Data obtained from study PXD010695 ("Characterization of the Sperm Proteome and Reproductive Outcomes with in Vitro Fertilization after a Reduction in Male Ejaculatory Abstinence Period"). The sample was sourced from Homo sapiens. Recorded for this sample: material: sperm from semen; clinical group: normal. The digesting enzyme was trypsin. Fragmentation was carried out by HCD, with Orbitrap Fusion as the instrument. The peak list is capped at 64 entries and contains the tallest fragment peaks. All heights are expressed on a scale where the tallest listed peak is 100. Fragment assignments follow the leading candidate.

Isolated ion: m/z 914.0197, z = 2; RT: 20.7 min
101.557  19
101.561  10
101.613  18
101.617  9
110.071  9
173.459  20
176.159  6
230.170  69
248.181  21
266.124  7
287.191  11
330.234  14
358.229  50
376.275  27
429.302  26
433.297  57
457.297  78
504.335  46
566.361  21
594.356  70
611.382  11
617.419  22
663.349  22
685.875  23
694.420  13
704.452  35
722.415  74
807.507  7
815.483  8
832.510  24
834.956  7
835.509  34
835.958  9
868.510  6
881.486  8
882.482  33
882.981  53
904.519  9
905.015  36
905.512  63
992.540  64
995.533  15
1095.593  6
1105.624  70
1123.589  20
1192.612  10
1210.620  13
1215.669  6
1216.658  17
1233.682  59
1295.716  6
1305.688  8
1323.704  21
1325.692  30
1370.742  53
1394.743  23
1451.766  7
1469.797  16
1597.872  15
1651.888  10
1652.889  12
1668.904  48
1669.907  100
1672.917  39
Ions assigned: {"y1+ +K[+229.1629]": 376.275, "y2+ +G": 433.297, "y3+ +A": 504.335, "y4+ +L": 617.419, "y5+ +S": 704.452, "y6+ +Q": 832.510, "y7+ +C[+57.0215]": 992.540, "y8+ +L": 1105.624, "y9+ +Q": 1233.682, "y10+ +H": 1370.742, "y10++": 685.875, "b1+ +[+229.1629]-G": 287.191, "b2+ +A": 358.229, "b3+ +V": 457.297, "b4+ +H": 594.356, "b5+ +Q": 722.415, "b7+ +LC[+57.0215]": 995.533, "b8+ +Q": 1123.589, "b9+ +S": 1210.620, "b10+ +L": 1323.704, "b11+ +A": 1394.743, "b12+ +G": 1451.766, "y6-NH3+": 815.483, "y9-H2O+": 1215.669, "y9-NH3+": 1216.658, "b9-H2O+": 1192.612, "b10-H2O+": 1305.688, "a2+": 330.234, "a3+": 429.302, "a4+": 566.361, "a5+": 694.420, "a8+": 1095.593, "a10+": 1295.716, "parent-H2O++": 905.015, "parent-NH3++": 905.512, "HQ internal": 266.124, "imm. H": 110.071, "whole tag": 230.170}
Top hit: [+229.1629]-GAVHQLC[+57.0215]QSLAGK[+229.1629]
Confidence: 99%
Other possibilities: none close
PTMs: a TMT 6/10/11-plex tag on the N-terminus, carbamidomethylation on C7 and a TMT 6/10/11-plex tag on K13 | Formula: C73[13C]8H137N21[15N]2O22S | Calculated monoisotopic mass: 1826.0238 Da | Share of listed intensity explained: 67% | Bonds covered: 12 of 12 | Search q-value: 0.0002 | Source protein: Dihydropteridine reductase (QDPR, P09417) | Position in protein: 155-167 | Organism: Homo sapiens | Measured neutral mass: 1826.025 Da